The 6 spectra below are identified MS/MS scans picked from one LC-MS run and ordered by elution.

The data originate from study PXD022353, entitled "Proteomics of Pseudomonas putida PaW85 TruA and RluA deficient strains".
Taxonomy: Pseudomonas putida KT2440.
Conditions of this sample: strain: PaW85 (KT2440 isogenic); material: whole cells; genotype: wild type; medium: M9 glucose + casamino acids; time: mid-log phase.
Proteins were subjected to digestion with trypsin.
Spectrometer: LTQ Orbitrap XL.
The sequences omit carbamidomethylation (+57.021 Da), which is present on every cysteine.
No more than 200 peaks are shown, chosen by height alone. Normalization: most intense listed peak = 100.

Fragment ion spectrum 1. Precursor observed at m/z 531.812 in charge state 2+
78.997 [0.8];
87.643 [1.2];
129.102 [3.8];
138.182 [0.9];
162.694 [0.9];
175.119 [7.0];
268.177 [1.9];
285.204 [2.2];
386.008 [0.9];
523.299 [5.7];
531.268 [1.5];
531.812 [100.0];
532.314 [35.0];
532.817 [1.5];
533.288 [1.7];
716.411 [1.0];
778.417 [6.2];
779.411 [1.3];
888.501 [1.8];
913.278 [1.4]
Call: KRPQYSKR
Est. probability: 0.90
What each peak is:
y1 +R 175.119
y6 778.417
b2 +KR 285.204
b7 888.501
b2-NH3 268.177
precursor-NH3 2+ 523.299
precursor 2+ 531.812
precursor 2+ isotope 532.314
precursor 2+ 2nd isotope 532.817

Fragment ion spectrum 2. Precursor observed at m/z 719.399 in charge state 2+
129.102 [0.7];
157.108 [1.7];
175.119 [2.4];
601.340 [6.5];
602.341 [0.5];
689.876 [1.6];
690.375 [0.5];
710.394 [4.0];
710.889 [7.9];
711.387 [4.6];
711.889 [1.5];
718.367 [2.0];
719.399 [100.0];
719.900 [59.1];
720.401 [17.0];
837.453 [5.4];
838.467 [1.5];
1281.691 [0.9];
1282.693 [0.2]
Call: RPLQLNDQGQLR
Est. probability: 0.90
What each peak is:
y1 +R 175.119
y5 601.340
y11 1281.691
b7 837.453
y1-H2O 157.108
precursor-H2O 2+ 710.394
precursor-NH3 2+ 710.889
precursor 2+ 719.399
y5 isotope 602.341
precursor-NH3 2+ isotope 711.387
precursor-NH3 2+ 2nd isotope 711.889
precursor 2+ isotope 719.900
precursor 2+ 2nd isotope 720.401
y11 isotope 1282.693

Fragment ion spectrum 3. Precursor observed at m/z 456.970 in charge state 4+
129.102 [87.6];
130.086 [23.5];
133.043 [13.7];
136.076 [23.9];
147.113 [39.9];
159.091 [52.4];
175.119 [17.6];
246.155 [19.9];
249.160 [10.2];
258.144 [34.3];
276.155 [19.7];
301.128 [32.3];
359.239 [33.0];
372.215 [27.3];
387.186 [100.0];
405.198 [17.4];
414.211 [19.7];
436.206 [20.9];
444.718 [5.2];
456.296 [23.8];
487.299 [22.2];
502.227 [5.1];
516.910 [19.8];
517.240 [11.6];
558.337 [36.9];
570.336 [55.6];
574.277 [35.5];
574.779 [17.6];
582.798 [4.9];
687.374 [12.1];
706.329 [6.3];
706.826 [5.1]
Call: IYHIDRGYECIEEK
Est. probability: 0.90
What each peak is:
y1 +K 147.113
y2 +E 276.155
y3 +E 405.198
y11 2+ 706.329
y12 3+ +H 516.910
b3 +IYH 414.211
b9 2+ 574.277
y1-H2O 129.102
y1-NH3 130.086
y2-H2O 258.144
y3-H2O 387.186
a2 249.160
YH internal 301.128
C(cam) immonium 133.043
Y immonium 136.076
y12 3+ isotope 517.240
b9 2+ isotope 574.779
y11 2+ isotope 706.826

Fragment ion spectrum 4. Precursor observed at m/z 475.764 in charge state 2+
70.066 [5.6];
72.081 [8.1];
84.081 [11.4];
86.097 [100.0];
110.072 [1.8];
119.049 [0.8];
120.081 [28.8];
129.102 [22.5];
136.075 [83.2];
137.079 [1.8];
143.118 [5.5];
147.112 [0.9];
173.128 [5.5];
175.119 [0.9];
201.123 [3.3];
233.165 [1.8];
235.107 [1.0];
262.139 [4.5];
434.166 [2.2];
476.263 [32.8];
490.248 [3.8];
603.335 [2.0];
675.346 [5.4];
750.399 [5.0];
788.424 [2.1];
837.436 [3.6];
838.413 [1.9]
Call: LSFILDDK
Est. probability: 0.99
What each peak is:
y1 +K 147.112
y2 +D 262.139
y4 +LD 490.248
y5 +I 603.335
y6 +F 750.399
y7 +S 837.436
b2 +LS 201.123
y1-H2O 129.102
a2 173.128
SF internal 235.107
K-NH3 immonium 84.081
L/I immonium 86.097
F immonium 120.081

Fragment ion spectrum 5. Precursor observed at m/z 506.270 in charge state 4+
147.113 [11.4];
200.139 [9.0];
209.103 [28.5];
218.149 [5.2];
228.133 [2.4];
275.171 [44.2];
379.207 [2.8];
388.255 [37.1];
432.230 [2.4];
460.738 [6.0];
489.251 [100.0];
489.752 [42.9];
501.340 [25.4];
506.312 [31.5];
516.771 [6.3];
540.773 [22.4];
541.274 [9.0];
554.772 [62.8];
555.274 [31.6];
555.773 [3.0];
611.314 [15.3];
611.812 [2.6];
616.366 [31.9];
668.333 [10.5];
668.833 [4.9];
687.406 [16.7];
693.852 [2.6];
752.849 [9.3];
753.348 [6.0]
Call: HAGLVTFHGGMLNADLLGAK
Est. probability: 0.99
What each peak is:
y1 +K 147.113
y2 +A 218.149
y3 +G 275.171
y4 +L 388.255
y5 +L 501.340
y6 +D 616.366
y7 +A 687.406
b2 +HA 209.103
b4 +GL 379.207
b8 2+ 432.230
b9 2+ +G 460.738
b10 2+ +G 489.251
b11 2+ +M 554.772
b12 2+ +L 611.314
b13 2+ +N 668.333
y2-H2O 200.139
b15-NH3 2+ 752.849
LN internal 228.133
b10 2+ isotope 489.752
b11 2+ isotope 555.274
b11 2+ 2nd isotope 555.773
b12 2+ isotope 611.812
b13 2+ isotope 668.833
b15-NH3 2+ isotope 753.348

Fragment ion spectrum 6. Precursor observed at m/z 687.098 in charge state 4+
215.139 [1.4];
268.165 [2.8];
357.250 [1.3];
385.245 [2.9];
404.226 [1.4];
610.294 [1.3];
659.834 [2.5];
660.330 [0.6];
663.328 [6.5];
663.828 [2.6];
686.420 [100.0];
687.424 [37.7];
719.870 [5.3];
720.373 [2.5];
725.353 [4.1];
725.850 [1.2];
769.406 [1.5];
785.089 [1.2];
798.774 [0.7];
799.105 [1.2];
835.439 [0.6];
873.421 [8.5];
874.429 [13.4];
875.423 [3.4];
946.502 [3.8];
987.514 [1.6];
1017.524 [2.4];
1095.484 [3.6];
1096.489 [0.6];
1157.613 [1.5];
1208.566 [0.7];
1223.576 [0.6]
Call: MDFPSRFDVIVIGGGHAGTEAALASAR
Est. probability: 0.90
What each peak is:
y4 404.226
y10 946.502
y11 +A 1017.524
y15 2+ 663.328
y16 2+ +I 719.870
y17 2+ +V 769.406
b9 1095.484
b10 +I 1208.566
y15 2+ isotope 663.828
y16 2+ isotope 720.373
b9 isotope 1096.489